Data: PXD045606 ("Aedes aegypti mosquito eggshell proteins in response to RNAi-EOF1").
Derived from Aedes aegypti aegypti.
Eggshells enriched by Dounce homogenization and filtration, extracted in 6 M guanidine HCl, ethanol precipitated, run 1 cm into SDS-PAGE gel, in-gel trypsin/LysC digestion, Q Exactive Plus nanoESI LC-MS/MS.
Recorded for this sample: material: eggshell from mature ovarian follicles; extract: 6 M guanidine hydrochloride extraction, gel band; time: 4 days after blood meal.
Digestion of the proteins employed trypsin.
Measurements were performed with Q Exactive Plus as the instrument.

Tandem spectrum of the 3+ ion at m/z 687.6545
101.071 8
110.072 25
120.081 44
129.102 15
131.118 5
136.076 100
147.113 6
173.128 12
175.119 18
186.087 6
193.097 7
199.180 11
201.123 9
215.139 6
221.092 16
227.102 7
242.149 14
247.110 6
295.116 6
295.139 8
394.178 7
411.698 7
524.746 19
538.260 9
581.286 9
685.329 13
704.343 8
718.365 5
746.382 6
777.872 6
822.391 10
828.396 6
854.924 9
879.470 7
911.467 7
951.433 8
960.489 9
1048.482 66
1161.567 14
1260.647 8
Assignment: YGGQTFM(ox)VLPEHFFTDR
How sure: 99%
PTMs: oxidation on M7
Chemical formula: C95H133N23O27S
Share of listed intensity explained: 76%
Bond coverage: 12 of 16
Measured neutral mass: 2059.942 Da
Order not shown by the fragments: Y1-G2, G3-Q4, F14-D16
Identified fragments: 101.071 Imm-Q; 110.072 Imm-H; 120.081 Imm-F; 136.076 Imm-Y; 175.119 y1; 186.087 GQ internal; 193.097 a2; 221.092 b2; 227.102 PE internal; 247.110 M(ox)V internal; 394.178 FM(ox)V internal; 411.698 y6++; 524.746 y8++; 538.260 y4; 581.286 y9++; 685.329 y5; 704.343 y11++; 777.872 y12++; 822.391 y6; 828.396 y13++; 951.433 y7; 1048.482 y8; 1161.567 y9; 1260.647 y10